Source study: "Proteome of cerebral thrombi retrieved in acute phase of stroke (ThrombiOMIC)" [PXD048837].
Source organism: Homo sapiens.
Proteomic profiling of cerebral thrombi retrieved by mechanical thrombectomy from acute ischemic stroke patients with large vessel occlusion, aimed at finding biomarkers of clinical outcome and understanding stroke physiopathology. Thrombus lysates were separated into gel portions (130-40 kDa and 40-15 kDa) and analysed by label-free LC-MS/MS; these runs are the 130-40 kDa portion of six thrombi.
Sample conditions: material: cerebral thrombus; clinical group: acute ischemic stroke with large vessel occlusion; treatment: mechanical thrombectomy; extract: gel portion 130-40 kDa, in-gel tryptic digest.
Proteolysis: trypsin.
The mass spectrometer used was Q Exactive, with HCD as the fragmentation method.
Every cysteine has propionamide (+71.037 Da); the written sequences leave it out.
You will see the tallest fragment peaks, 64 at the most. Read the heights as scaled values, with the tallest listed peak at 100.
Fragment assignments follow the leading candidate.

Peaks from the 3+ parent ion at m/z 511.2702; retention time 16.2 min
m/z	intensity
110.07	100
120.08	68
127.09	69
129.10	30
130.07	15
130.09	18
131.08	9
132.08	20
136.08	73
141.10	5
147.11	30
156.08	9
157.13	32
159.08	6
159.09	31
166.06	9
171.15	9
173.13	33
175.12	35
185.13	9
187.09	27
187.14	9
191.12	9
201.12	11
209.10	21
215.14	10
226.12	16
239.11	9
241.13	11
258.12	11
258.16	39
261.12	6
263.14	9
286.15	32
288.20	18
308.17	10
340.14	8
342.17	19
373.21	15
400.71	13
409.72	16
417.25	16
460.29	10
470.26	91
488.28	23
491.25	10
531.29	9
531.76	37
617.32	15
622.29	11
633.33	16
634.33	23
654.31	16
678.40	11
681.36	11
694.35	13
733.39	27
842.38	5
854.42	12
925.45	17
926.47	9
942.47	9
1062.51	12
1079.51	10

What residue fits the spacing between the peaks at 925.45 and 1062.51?
Spacing 137.06 -> histidine (H), residue mass 137.06.

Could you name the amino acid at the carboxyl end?
The residue is lysine (K).

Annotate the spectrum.
110.07 (imm(H)) | 136.08 (imm(Y)) | 531.76 (y9++) | 157.13 (a2) | 159.09 (imm(W)) | 129.10 (y1-H2O) | 147.11 (y1) | 130.09 (y1-NH3) | 925.45 (y8) | 654.31 (y5) | 1062.51 (y9) | 854.42 (y7) | 491.25 (y4) | 308.17 (internal VHA) | 185.13 (b2)

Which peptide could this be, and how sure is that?
LAWVHATVYSQEK (secure, 99%)

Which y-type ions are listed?
y1, y4, y5, y7, y8 and y9.

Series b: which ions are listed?
b2.

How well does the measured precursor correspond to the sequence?
With a calculated m/z of 511.2683, the error comes to +3.7 ppm.

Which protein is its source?
E3 ubiquitin-protein ligase RNF123 (RNF123, Q5XPI4), residues 822 to 834.